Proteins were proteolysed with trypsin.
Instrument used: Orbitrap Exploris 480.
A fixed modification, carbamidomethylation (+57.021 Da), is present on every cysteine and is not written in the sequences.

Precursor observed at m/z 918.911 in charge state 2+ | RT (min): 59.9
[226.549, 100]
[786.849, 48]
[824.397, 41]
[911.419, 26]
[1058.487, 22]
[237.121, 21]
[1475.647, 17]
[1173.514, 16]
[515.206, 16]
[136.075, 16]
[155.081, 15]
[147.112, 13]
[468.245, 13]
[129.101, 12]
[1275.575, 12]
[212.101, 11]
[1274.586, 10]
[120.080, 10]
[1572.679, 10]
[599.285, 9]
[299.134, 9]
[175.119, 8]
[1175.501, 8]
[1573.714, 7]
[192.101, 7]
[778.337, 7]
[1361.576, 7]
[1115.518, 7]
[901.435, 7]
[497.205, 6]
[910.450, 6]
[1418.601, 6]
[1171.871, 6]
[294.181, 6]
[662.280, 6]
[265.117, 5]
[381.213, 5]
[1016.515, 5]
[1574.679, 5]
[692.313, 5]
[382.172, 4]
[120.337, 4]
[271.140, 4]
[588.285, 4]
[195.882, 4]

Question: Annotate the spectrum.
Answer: Imm-F = 120.080, y1-H2O+ = 129.101, Imm-Y = 136.075, y1+ = 147.112, internal PG = 155.081, internal PGG = 212.101, a2+ = 237.121, b2+ = 265.117, y2+ = 294.181, internal PGGS = 299.134, y3+ = 381.213, y4+ = 468.245, internal PGGSTD = 515.206, y5+ = 599.285, y15-NH3++ = 778.337, y15++ = 786.849, y7+ = 824.397, y8+ = 911.419, y9+ = 1058.487, y10+ = 1173.514, y11+ = 1274.586, y13+ = 1418.601, y14+ = 1475.647, y15+ = 1572.679

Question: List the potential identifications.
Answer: YTPGGSTDFSPQMSSFK
Confidence: very high, 99%

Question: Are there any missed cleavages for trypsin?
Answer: No, none.

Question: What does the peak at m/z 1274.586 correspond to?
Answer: The m/z 1274.586 peak is y11+, meaning the last 11 residues (TDFSPQMSSFK), charge 1+.

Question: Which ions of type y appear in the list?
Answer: y1, y2, y3, y4, y5, y7, y8, y9, y10, y11, y13, y14 and y15.

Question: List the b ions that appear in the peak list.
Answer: b2.